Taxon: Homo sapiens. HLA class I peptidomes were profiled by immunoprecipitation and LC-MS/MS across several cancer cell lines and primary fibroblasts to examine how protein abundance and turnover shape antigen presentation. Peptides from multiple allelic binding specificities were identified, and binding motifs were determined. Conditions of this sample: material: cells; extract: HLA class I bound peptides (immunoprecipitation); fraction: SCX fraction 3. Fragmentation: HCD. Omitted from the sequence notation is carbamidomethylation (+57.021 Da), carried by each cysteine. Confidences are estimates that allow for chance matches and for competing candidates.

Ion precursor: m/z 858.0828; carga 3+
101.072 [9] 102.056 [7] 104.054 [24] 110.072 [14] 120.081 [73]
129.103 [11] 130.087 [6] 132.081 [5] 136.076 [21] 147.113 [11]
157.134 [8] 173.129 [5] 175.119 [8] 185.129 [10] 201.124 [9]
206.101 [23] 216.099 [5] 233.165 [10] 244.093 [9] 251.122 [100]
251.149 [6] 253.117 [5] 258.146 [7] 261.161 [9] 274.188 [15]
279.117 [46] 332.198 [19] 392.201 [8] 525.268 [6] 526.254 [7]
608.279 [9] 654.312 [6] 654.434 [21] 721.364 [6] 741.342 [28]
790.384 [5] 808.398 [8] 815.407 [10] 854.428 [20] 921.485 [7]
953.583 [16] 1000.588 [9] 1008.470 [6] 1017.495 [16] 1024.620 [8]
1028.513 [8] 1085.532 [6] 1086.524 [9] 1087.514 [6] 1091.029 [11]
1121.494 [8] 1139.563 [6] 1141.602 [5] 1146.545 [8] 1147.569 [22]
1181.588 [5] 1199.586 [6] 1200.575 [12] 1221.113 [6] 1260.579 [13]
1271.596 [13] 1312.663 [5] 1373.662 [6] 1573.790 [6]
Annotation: {"a(2)": 251.122, "immonium F": 120.081, "b(2)": 279.117, "y(6)": 741.342, "immonium M": 104.054, "y(20)^2+": 1147.569, "immonium Y": 136.076, "y(7)": 854.428, "y(8)": 1017.495, "immonium H": 110.072, "y(10)": 1260.579, "y(19)^2+": 1091.029, "y(1)-H2O": 129.103, "y(1)": 147.113, "internal-FL-CO": 233.165, "immonium Q": 101.072, "internal-LS": 201.124, "internal-NE": 244.093, "internal-FL": 261.161, "y(9)": 1146.545, "b(3)": 392.201, "immonium E": 102.056, "y(4)": 526.254, "y(2)-H2O": 258.146, "b(11)": 1199.586, "y(1)-NH3": 130.087, "internal-HL": 251.149, "y(21)^2+": 1221.113, "y(11)": 1373.662, "y(13)": 1573.790, "y(5)": 654.312, "internal-LS-CO": 173.129, "b(11)-H2O": 1181.588, "b(12)": 1312.663, "internal-SQ": 216.099}
Call: MFLGDNAHLSIINEYLSQSYQ[Deamidated]K
Match probability: 0.50
Could also be: MFLGDNAHLSIINEYLSQ[Deamidated]SYQK [0.45]
Protein's organism: Homo sapiens